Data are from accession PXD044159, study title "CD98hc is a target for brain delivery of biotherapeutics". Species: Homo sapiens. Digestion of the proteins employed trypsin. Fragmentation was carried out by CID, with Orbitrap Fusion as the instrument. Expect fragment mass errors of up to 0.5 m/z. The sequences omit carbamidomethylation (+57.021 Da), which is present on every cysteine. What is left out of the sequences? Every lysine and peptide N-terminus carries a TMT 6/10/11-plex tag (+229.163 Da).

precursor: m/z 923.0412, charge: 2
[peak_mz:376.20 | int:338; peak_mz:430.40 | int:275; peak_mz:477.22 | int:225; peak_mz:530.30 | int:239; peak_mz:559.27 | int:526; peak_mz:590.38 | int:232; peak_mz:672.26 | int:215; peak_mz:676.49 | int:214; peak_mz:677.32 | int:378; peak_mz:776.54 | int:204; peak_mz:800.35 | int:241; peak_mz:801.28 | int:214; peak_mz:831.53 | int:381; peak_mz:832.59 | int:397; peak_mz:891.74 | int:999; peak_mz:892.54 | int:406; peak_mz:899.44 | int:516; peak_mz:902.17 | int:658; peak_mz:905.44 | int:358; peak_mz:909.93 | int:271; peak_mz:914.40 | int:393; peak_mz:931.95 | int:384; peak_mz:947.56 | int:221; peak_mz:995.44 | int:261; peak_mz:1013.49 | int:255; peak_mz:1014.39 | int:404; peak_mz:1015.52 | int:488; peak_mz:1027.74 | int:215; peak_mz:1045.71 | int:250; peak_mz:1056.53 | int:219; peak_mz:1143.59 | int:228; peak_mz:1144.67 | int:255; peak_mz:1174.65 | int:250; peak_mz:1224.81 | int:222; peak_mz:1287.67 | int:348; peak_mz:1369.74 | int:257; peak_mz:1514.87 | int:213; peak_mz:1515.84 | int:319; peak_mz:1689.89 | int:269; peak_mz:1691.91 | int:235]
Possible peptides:
- EAELQVDQILTK (prob. 0.99)
Chemical formula: C76[13C]8H143N17[15N]2O26
Calculated monoisotopic mass: 1844.0661 Da
Mass error: +1.0 ppm
Matched intensity: 32%
Backbone bonds with an ion: 9 of 11
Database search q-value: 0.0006
Source protein: Laminin subunit alpha-3 (LAMA3, Q16787)
Protein positions: 2468-2479
Species: Homo sapiens
Neutral mass: 1844.068 Da
Labelled peaks: 559.27 is b3 | 899.44 is b6 | 1014.39 is b7 | 914.40 is precursor-H2O++ | 831.53 is y5 | 376.20 is y1 | 430.40 is b2 | 1045.71 is y7 | 800.35 is b5 | 590.38 is y3 | 477.22 is y2 | 1027.74 is y7-H2O | 672.26 is b4